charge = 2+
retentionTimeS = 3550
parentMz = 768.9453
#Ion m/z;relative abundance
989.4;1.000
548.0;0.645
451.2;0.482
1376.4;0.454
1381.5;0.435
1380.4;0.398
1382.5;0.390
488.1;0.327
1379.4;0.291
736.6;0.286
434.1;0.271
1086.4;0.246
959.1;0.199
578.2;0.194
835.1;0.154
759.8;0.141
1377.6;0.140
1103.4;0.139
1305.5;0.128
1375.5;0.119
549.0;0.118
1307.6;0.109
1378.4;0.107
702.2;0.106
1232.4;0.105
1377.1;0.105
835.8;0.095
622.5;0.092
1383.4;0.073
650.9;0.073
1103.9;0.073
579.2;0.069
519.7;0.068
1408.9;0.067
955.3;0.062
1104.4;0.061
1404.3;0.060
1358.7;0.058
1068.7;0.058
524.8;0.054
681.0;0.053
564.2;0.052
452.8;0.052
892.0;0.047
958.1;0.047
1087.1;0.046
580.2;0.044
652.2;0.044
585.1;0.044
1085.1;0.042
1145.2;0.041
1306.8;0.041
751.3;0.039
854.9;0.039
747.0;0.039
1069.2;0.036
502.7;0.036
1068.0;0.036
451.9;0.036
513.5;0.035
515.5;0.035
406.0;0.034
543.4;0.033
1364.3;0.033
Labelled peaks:
451.2,y1
564.2,y2
989.4,y7
1103.4,y8
434.1,b1
548.0,b2
702.2,b4
1086.4,b8
955.3,b7-H2O
406.0,a1
759.8,p-H2O(2+)
549.0,b2 isotope
Matches: {"(tmtpro)-ENPGPSSIK(tmtpro)": "90%"}
Formula: C55[13C]14H115N13[15N]4O21
Mass error: -2.9 ppm
Bond coverage: 5 of 8
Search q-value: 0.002

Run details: The sample analysed here came from Bacillus phage SPO1. The sample: material: phage-infected cell lysate; extract: soluble protein after heat treatment (PISA); multiplexed conditions: buffer control, 3′3′-cGAMP 200 µM, 3′3′-cGG 200 µM; heat gradient 48–58 °C. Enzyme used for proteolysis: trypsin. Spectra from Orbitrap Eclipse, fragmentation method CID. Fragment masses are of low resolution, good to about 0.5 m/z.